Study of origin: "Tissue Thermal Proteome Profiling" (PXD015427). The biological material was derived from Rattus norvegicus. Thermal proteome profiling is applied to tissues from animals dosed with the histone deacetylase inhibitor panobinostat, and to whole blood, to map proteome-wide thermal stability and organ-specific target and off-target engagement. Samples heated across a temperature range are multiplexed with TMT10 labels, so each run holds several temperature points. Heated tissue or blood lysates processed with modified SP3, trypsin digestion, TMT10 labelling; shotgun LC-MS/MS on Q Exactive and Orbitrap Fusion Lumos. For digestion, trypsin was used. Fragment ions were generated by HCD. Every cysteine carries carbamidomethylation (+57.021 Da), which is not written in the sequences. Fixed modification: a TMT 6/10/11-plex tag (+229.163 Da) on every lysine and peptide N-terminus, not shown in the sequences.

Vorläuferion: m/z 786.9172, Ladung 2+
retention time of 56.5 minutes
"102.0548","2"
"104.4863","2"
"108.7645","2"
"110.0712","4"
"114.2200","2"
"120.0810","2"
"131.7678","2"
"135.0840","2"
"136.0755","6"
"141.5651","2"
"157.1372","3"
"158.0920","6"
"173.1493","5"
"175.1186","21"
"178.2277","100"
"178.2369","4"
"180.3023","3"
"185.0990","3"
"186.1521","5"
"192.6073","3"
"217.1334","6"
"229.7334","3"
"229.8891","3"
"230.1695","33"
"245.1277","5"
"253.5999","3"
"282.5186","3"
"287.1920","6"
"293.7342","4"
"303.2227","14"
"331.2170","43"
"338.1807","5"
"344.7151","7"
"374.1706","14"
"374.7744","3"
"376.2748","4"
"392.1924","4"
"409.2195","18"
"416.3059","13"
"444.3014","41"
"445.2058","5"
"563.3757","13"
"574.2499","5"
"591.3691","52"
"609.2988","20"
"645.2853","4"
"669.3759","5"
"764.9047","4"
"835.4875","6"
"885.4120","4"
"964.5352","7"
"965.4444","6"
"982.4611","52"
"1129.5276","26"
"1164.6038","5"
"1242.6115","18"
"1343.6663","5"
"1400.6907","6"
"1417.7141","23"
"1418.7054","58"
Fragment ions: y(8) = 982.4611, b(3) = 591.3691, b(1) = 331.2170, b(2) = 444.3014, intact tag = 230.1695, y(9) = 1129.5276, y(1) = 175.1186, y(5) = 609.2988, y(3) = 409.2195, y(10) = 1242.6115, a(1) = 303.2227, PFE internal = 374.1706, a(2) = 416.3059, a(3) = 563.3757, b(6) = 964.5352, y(1)-NH3 = 158.0920, FP-CO internal = 217.1334, Y immonium = 136.0755, b(5) = 835.4875, b(8) = 1164.6038, PFEA internal = 445.2058, FP internal = 245.1277, PFEAE internal = 574.2499, y(2) = 338.1807, y(3)-NH3 = 392.1924, y(7) = 885.4120, PFEAEA internal = 645.2853, E immonium = 102.0548, F immonium = 120.0810
Proposed sequence: TLFPFEAEAYR (confident)
Mods: only the fixed ones; Formula: C72[13C]4H110N15[15N]O20; Monoisotopic mass: 1571.8187 Da; Error: +0.7 ppm; Explained intensity: 61%; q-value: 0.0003; Protein match: Serine/threonine-protein kinase ATR (Atr, D3Z822); Species: Rattus norvegicus; Precursor neutral mass: 1571.820 Da; Stretches of unproven order: A7-E8